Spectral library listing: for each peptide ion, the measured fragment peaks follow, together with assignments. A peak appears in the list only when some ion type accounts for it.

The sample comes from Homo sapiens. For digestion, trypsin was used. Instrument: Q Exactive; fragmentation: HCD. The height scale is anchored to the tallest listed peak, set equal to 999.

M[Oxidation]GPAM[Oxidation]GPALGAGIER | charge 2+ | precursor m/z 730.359
(102.056, 119) "Imm-E"
(175.120, 971) "y1"
(226.120, 174) "internal-GPA"
(238.120, 239) "b3-CH4SO"
(302.116, 164) "b3"
(309.156, 177) "b4-CH4SO"
(373.156, 258) "b4"
(456.195, 155) "b5-CH4SO"
(474.268, 154) "y4"
(513.214, 171) "b6-CH4SO"
(602.328, 688) "y6"
(698.359, 196) "precursor-CH4SO 2+"
(715.410, 209) "y7"
(883.500, 574) "y9"
(940.528, 999) "y10"
Estimated confidence: 0.99

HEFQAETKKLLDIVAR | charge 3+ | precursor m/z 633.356
(175.120, 296) "y1"
(230.151, 114) "internal-TK"
(239.115, 431) "a2"
(246.157, 71) "y2"
(249.099, 174) "b2-H2O"
(257.198, 59) "internal-KK"
(267.110, 679) "b2"
(276.136, 127) "internal-FQ"
(342.205, 131) "internal-LLD"
(345.226, 92) "y3"
(347.173, 63) "internal-FQA"
(396.169, 226) "b3-H2O"
(414.179, 171) "b3"
(458.311, 593) "y4"
(464.305, 93) "y8 2+"
(476.216, 83) "internal-EFQA"
(542.234, 139) "b4"
(550.287, 104) "b9 2+"
(573.340, 415) "y5"
(578.878, 81) "y10 2+"
(613.275, 204) "b5"
(686.423, 714) "y6"
(742.318, 190) "b6"
(799.508, 999) "y7"
(816.485, 153) "y14 2+"
(816.981, 172) "y14 2+ iso1"
(825.356, 62) "b7-H2O"
(843.365, 87) "b7"
(881.015, 149) "y15 2+"
(971.465, 68) "b8"
(1055.703, 118) "y9"
(1156.749, 102) "y10"
(1356.820, 61) "y12"
Estimated confidence: 0.99

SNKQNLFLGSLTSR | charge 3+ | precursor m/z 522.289
(120.082, 999) "Imm-F"
(158.093, 107) "y1-NH3"
(346.174, 67) "y3-NH3"
(363.199, 122) "y3"
(458.242, 43) "b4"
(476.282, 117) "y4"
(555.258, 63) "b5-NH3"
(563.318, 159) "y5"
(572.276, 194) "b5"
(602.329, 67) "y6-H2O"
(603.317, 50) "y6-NH3"
(620.338, 848) "y6"
(668.340, 64) "b6-NH3"
(685.369, 47) "b6"
(832.430, 58) "b7"
(880.491, 56) "y8"
(881.493, 62) "y8 iso1"
Estimated confidence: 0.99